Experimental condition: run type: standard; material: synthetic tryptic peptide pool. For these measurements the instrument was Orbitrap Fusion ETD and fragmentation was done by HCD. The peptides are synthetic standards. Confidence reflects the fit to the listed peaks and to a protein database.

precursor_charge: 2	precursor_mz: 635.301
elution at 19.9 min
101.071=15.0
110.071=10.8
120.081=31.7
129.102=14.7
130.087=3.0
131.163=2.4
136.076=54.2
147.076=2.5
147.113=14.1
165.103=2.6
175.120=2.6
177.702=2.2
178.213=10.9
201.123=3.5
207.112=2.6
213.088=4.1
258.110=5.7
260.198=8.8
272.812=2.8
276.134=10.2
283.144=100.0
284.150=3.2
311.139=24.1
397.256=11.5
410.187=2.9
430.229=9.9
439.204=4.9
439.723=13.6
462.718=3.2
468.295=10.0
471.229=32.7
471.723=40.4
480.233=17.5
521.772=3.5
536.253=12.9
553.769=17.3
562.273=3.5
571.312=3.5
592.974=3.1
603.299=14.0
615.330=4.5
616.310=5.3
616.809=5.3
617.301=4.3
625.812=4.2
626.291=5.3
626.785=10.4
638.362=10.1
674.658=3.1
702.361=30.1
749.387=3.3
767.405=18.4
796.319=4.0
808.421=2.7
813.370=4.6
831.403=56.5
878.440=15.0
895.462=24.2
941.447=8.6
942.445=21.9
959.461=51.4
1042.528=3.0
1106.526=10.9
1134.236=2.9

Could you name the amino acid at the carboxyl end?
Lysine [K].

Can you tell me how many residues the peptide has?
A total of 10 residues.

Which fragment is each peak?
y1 (147.113) | y2 (260.198) | y3 (397.256) | y4 (468.295) | y5 (615.330) | y6 (702.361) | y7 (831.403) | y8 (959.461) | y8++ (480.233) | y9 (1106.526) | y9++ (553.769) | b2 (311.139) | b3 (439.204) | y1-H2O (129.102) | y1-NH3 (130.087) | y6-CH4SO (638.362) | y7-CH4SO (767.405) | y8-CH4SO (895.462) | y8-H2O (941.447) | y8-NH3 (942.445) | y8-H2O++ (471.229) | y8-NH3++ (471.723) | y9-CH4SO (1042.528) | y9-CH4SO++ (521.772) | a2 (283.144) | precursor-CH4SO++ (603.299) | precursor-H2O++ (626.291) | precursor-NH3++ (626.785) | QE internal (258.110) | FQ internal (276.134) | imm Q (101.071) | imm H (110.071) | imm F (120.081) | imm Y (136.076) | a2 isotope (284.150)

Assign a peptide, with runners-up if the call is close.
- YFQESM[+15.9949]AHLK - very strong

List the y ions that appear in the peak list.
y1, y2, y3, y4, y5, y6, y7, y8 and y9.